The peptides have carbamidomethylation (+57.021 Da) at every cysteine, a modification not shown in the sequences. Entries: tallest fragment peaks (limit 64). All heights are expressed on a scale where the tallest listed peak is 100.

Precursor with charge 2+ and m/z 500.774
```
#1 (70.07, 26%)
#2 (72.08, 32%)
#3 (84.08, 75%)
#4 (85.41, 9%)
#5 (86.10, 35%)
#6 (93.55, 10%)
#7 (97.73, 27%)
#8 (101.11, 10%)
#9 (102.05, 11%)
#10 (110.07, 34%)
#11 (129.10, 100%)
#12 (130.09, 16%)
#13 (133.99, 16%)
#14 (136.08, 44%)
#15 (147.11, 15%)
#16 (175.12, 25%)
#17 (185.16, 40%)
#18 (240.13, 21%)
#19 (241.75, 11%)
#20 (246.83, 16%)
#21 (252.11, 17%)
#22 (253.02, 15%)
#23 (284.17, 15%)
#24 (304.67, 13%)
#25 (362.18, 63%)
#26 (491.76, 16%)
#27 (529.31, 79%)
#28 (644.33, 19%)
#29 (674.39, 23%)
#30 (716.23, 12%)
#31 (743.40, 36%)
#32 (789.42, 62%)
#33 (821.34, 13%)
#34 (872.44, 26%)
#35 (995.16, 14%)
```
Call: KEVDPVTGR
ID confidence: very strong
Also possible: none
Formula: C42H73N13O15 | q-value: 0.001 | Neutral mass: 999.533 Da | Residues the ladder does not order: P5-G8
Assignments: P immonium (70.07) | V immonium (72.08) | K-NH3 immonium (84.08) | a(1) (101.11) | E immonium (102.05) | y(1) (175.12) | b(2)-H2O (240.13) | p-H2O(2+) (491.76) | y(5) (529.31) | y(6) (644.33) | y(7) (743.40) | y(8) (872.44)

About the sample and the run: Species of origin: Drosophila melanogaster. Sample conditions: material: whole adult flies; extract: anti-GFP immunoprecipitate. Digestion of the proteins employed trypsin. The instrument was Q Exactive.